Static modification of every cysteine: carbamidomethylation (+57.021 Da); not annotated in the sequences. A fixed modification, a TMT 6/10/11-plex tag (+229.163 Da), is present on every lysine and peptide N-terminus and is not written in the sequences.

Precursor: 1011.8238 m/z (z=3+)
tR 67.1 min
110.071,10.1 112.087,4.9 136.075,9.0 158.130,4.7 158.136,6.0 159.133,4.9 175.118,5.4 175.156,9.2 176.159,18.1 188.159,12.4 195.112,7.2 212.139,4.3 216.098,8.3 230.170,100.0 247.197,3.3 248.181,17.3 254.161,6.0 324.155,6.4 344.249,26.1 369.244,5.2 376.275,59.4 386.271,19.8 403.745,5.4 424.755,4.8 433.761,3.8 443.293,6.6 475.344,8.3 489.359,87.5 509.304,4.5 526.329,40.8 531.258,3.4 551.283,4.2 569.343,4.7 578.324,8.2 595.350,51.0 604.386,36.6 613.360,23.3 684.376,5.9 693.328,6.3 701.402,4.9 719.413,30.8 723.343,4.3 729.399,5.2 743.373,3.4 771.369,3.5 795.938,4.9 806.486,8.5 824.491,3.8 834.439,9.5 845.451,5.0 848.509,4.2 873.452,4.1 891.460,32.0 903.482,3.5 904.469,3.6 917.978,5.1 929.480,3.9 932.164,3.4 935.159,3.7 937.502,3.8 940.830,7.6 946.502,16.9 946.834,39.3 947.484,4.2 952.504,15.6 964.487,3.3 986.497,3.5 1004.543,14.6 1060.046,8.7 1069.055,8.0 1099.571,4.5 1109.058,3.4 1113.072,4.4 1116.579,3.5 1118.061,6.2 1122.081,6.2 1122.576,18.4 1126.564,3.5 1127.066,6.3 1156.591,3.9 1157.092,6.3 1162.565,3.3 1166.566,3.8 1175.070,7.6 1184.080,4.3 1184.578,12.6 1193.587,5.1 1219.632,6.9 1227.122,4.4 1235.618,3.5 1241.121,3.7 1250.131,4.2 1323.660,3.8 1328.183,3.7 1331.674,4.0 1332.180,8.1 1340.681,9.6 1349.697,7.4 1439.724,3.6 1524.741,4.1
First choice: RGTS[Phospho]PRPPEGGLGYS[Phospho]QLGDDDLK
Est. probability: 40%
Next best: RGTS[Phospho]PRPPEGGLGY[Phospho]SQLGDDDLK (35%); RGT[Phospho]SPRPPEGGLGYS[Phospho]QLGDDDLK (15%); RGT[Phospho]SPRPPEGGLGY[Phospho]SQLGDDDLK (5%)
Too few site-determining ions to place the modification firmly.
Measured neutral mass: 3032.450 Da
Annotated peaks, taking the likeliest candidate: imm R-NH3 at 112.087 | imm Y at 136.075 | whole tag at 230.170 | PPE internal at 324.155 | y1 at 376.275 | b1 at 386.271 | b6-H3PO4^2 at 433.761 | b2 at 443.293 | y2 at 489.359 | b3-H2O at 526.329 | PPEGGL internal at 551.283 | y3 at 604.386 | b4-H3PO4 at 613.360 | b4-H2O at 693.328 | y4-H2O at 701.402 | y4 at 719.413 | y5 at 834.439 | y6-H2O at 873.452 | y6 at 891.460 | b6 at 964.487 | y17-H3PO4^2 at 986.497 | y7 at 1004.543 | y19-H3PO4^2 at 1113.072

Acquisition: The sample was obtained from Homo sapiens. Sample details: strain: KKU-213; material: biliary tract cancer cells; extract: IMAC phosphopeptide enrichment. The digesting enzyme was trypsin. These spectra were measured on Q Exactive.